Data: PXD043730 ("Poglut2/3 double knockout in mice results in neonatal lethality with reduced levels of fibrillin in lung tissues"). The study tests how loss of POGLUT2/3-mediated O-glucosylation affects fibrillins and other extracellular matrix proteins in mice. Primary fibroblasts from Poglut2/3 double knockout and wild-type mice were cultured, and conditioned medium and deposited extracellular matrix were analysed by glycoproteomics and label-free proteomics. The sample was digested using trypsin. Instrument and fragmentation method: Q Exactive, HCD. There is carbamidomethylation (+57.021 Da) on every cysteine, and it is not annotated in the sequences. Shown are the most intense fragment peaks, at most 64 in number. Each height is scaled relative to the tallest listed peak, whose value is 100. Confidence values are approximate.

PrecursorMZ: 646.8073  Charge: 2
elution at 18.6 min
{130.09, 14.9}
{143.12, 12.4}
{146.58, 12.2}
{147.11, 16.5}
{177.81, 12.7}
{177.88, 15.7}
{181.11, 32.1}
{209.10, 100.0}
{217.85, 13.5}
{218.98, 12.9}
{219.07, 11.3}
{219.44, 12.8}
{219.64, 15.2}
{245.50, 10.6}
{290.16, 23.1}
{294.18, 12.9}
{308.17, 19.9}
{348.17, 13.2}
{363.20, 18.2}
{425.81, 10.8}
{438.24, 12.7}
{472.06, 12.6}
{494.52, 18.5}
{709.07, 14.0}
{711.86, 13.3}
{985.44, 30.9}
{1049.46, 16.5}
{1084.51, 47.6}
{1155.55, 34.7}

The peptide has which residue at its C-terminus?
It is lysine (K).

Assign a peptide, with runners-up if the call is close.
HAVCTNTAGSFK
Confidence: 99%
Next best: none found

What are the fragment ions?
147.11 → y1
294.18 → y2
438.24 → y4
985.44 → y9
1084.51 → y10
1155.55 → y11
209.10 → b2
308.17 → b3
130.09 → y1-NH3
363.20 → y3-H2O
290.16 → b3-H2O
181.11 → a2

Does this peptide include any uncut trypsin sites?
There are none.

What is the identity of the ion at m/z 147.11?
m/z 147.11 is assigned as y1, that is, the last residue (K), charge 1+.